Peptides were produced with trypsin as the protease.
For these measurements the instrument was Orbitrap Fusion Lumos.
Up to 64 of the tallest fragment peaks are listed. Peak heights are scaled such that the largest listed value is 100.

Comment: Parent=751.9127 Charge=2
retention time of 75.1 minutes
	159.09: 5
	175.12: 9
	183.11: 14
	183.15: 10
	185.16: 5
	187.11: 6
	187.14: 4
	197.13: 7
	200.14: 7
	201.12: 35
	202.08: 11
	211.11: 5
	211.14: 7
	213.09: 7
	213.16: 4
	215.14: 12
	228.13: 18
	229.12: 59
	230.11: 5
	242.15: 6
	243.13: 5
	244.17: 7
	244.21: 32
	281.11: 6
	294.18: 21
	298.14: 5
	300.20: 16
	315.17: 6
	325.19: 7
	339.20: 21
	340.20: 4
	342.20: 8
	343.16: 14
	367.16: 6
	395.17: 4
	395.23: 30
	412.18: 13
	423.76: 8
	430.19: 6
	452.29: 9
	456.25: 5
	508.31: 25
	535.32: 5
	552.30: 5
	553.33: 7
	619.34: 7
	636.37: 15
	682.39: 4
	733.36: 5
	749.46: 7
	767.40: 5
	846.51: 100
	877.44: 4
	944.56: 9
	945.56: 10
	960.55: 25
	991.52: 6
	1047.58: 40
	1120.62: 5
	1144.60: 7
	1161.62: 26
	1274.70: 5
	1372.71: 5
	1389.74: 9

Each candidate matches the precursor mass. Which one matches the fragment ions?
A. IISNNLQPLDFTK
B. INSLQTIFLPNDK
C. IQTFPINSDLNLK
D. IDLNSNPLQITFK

IDLNSNPLQITFK, listed as D. In terms of matched b and y ions, the counts are 2 for A, 3 for B, 2 for C and 15 for D.

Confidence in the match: very strong
Peak identities:
- int(PL-CO), 183.15
- int(IT-CO), 187.14
- int(IT-H2O), 197.13
- int(LN-CO), 200.14
- a(2), 201.12
- int(NS), 202.08
- b(2)-H2O, 211.11
- int(PL), 211.14
- int(IT), 215.14
- int(LN), 228.13
- b(2), 229.12
- int(LQ), 242.15
- y(2), 294.18
- int(LNS), 315.17
- int(NPL), 325.19
- int(PLQ), 339.20
- b(3), 342.20
- int(DLN), 343.16
- y(3), 395.23
- y(7)++, 423.76
- int(DLNS), 430.19
- int(PLQI), 452.29
- b(4), 456.25
- y(4), 508.31
- int(PLQIT), 553.33
- y(5)-NH3, 619.34
- y(5), 636.37
- y(6), 749.46
- y(7), 846.51
- y(8), 960.55
- y(9), 1047.58
- y(10)-NH3, 1144.60
- y(10), 1161.62
- y(11), 1274.70
- y(12)-NH3, 1372.71
- y(12), 1389.74